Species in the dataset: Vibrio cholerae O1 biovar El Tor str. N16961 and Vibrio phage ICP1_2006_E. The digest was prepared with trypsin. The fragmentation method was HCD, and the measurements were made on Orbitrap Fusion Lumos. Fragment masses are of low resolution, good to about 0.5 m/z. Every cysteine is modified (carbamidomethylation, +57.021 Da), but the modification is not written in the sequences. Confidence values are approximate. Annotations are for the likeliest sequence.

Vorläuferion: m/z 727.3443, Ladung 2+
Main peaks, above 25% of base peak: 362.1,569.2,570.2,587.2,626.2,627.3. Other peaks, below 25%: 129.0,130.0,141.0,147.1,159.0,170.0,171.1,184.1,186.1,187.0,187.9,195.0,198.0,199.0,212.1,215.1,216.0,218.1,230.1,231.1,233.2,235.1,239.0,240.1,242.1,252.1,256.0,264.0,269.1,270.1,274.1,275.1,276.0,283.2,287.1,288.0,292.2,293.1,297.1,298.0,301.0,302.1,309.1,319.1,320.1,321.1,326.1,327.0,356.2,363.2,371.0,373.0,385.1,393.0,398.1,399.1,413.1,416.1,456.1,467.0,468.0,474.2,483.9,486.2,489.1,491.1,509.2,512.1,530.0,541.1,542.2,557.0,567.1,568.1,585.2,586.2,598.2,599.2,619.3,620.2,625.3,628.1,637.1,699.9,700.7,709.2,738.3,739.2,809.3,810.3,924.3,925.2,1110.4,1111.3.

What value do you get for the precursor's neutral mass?
1452.674 Da, which is the difference m/z − 1.00728 multiplied by 2.

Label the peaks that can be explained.
147.1 = y1+ +K; 218.1 = y2+ +A; 275.1 = y3+ +G; 362.1 = y4+ +S; 509.2 = y5+ +F; 738.3 = y7+ +TQ; 809.3 = y8+ +A; 924.3 = y9+ +D; 1110.4 = y10+ +W; 129.0 = y1-H2O+; 130.0 = y1-NH3+; 619.3 = y6-H2O+; 198.0 = b3-H2O+; 326.1 = b4-H2O+; 512.1 = b5-H2O+; 627.3 = b6-H2O+; 620.2 = y6-NH3+ or y11++; 159.0 = Imm-W; 363.2 = y4+ iso1; 739.2 = y7+ iso1; 810.3 = y8+ iso1; 925.2 = y9+ iso1; 1111.3 = y10+ iso1

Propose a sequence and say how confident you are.
GGTQWDATQFSGAK
Conf.: very strong

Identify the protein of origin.
Flagellar hook protein FlgE (VC_2197, Q9KQ10, Vibrio cholerae), residues 361 to 374.

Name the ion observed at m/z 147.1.
The signal at m/z 147.1 is annotated y1+: the last residue (K), charge 1+.

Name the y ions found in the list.
y1, y2, y3, y4, y5, y7, y8, y9 and y10.

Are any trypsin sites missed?
Zero missed sites.